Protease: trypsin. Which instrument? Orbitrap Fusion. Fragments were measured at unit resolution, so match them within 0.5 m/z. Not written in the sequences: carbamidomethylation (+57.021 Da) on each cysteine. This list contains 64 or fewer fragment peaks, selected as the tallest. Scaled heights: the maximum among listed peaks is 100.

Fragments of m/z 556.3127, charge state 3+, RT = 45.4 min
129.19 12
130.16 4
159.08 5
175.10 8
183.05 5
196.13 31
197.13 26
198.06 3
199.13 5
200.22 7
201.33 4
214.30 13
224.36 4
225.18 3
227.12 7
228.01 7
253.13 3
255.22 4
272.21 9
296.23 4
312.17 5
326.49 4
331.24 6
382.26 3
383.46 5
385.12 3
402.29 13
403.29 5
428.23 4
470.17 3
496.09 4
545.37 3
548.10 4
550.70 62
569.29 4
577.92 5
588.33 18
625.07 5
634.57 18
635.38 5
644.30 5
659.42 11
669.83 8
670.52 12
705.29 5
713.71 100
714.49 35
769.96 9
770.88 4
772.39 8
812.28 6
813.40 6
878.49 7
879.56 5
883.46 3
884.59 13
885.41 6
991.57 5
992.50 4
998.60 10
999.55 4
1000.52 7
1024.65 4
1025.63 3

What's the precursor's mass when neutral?
Neutral mass: 1665.916 Da; formula: (m/z − 1.00728) × 3.

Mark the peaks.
{"y1 +R": 175.10, "y3 +GV": 331.24, "y4 +A": 402.29, "y6 +GE": 588.33, "y7 +A": 659.42, "y8 +L": 772.39, "y10 +PE": 998.60, "y11(2+) +R": 577.92, "y12(2+) +L": 634.57, "y13(2+) +A": 669.83, "y14(2+) +S": 713.71, "y15(2+) +I": 769.96, "y9-18": 883.46, "b3-17": 312.17, "b4-18": 382.26, "b8-17": 878.49, "b9-17": 991.57, "a2": 214.30, "p-18(3+)": 550.70, "y4 isotope": 403.29, "b8-17 isotope": 879.56, "b9-17 isotope": 992.50, "y10 isotope": 999.55}

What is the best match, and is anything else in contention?
QISALRPELAGEAGVR (firm)

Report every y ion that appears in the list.
y1, y3, y4, y6, y7, y8, y10, y11, y12, y13, y14 and y15.

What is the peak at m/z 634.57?
The signal at m/z 634.57 corresponds to y12(2+), namely the last 12 residues (LRPELAGEAGVR), charge 2+.